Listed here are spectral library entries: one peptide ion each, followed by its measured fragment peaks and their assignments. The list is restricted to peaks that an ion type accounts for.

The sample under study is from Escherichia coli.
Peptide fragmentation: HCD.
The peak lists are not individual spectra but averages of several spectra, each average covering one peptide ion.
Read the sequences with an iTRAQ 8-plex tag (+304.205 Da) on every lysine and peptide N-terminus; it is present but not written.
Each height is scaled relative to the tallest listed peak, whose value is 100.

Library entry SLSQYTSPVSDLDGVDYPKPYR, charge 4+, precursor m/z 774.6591
101.072 (14) [immonium Q]
136.077 (100) [immonium Y]
175.120 (27) [y1]
305.212 (20) [cleaved tag]
392.244 (22) [b1]
435.237 (17) [y3]
505.329 (27) [b2]
564.329 (25) [y6^2]
574.349 (14) [b3-H2O]
592.362 (19) [b3]
699.890 (18) [y9^2]
702.422 (15) [b4-H2O]
720.425 (52) [b4]
757.405 (12) [y10^2]
883.483 (19) [b5]
914.979 (20) [y13^2]
1127.657 (20) [y6]
1242.682 (13) [y7]
Estimated probability: 99%

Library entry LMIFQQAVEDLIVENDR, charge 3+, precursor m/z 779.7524
101.072 (72) [immonium Q]
102.056 (59) [immonium E]
104.054 (41) [immonium M]
175.121 (86) [y1]
305.212 (39) [cleaved tag]
404.194 (35) [y3]
418.298 (100) [b1]
549.337 (78) [b2]
632.306 (60) [y5]
662.425 (85) [b3]
745.391 (38) [y6]
809.496 (42) [b4]
858.471 (23) [y7]
937.552 (25) [b5]
973.502 (28) [y8]
1102.547 (38) [y9]
Estimated probability: 99%

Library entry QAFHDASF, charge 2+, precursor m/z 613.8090
101.072 (4) [immonium Q]
110.073 (100) [immonium H]
159.078 (4) [internal AS]
166.088 (8) [y1]
187.073 (4) [internal DA]
253.095 (24) [internal HD]
253.120 (7) [y2]
285.137 (5) [internal FH]
305.212 (6) [cleaved tag]
394.724 (14) [b4^2]
400.165 (5) [internal FHD]
433.272 (27) [b1]
452.238 (58) [b5^2]
471.202 (4) [internal AFHD]
476.315 (5) [a2]
487.757 (9) [b6^2]
504.310 (34) [b2]
531.274 (6) [b7^2]
623.385 (12) [a3]
651.380 (33) [b3]
Estimated probability: 99%